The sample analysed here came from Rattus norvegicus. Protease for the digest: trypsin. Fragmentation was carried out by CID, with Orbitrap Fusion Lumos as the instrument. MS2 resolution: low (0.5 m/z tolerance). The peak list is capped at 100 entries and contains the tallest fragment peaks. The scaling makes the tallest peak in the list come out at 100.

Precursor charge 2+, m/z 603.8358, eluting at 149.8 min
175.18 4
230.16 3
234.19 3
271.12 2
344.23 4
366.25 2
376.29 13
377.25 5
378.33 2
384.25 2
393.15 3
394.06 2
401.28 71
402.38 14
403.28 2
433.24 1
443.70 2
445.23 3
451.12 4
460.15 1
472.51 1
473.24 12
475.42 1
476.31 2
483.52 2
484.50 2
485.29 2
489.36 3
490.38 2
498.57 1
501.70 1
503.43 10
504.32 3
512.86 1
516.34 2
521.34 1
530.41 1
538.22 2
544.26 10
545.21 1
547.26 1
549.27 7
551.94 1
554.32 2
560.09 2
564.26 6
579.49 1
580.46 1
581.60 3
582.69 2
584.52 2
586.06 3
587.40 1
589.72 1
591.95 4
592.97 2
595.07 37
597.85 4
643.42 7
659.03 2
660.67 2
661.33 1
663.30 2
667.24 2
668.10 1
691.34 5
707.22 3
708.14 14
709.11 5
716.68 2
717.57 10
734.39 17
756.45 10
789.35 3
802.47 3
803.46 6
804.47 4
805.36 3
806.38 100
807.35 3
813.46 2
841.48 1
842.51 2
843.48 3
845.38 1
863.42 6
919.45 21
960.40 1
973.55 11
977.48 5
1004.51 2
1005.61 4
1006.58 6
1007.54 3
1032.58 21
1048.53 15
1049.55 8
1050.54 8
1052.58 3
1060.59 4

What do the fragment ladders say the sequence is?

In neutral form, the 2+ precursor at m/z 603.8358 has a mass of 1205.657 Da.

y series from the C-terminal end, starting value H2O + H+ (19.018):
y1 175.18: +156.16 = R
y3 401.28: +226.10 = possibly E + P, or L/I + L/I (order not shown)
y 734.39: +333.11 = possibly F + W, or M(+15.99) + W (order not shown)
y 863.42: +129.03 = E
MH+ minus the last y ion: 343.24 = N with the terminal +229.16

b series, read from the N-terminus, beginning at a proton (1.007):
b1 344.23: +343.22 = N with the terminal +229.16
b2 473.24: +129.01 = E
b3 544.26: +71.02 = A
b4 691.34: +147.08 = F
b5 806.38: +115.04 = D
b6 919.45: +113.07 = L/I
b7 1032.58: +113.13 = L/I
What is left from the last b ion to MH+ less water: 156.07 = R

The peptide that matches is [+229.1629]-NEAFDLLR, with a calculated mass of 1205.661 Da. The steps do not tell L from I, so the letters chosen there are not shown by the ladders.

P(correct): 99%
Peaks accounted for: 175.18 [y1], 271.12 [y2-NH3], 344.23 [b1], 384.25 [y3-NH3], 401.28 [y3], 402.38 [y3 isotope], 445.23 [a2], 473.24 [b2], 544.26 [b3], 545.21 [b3 isotope], 595.07 [parent-H2O^2], 691.34 [b4], 734.39 [y6], 789.35 [b5-NH3], 806.38 [b5], 807.35 [b5 isotope], 863.42 [y7], 919.45 [b6], 1004.51 [a7], 1032.58 [b7]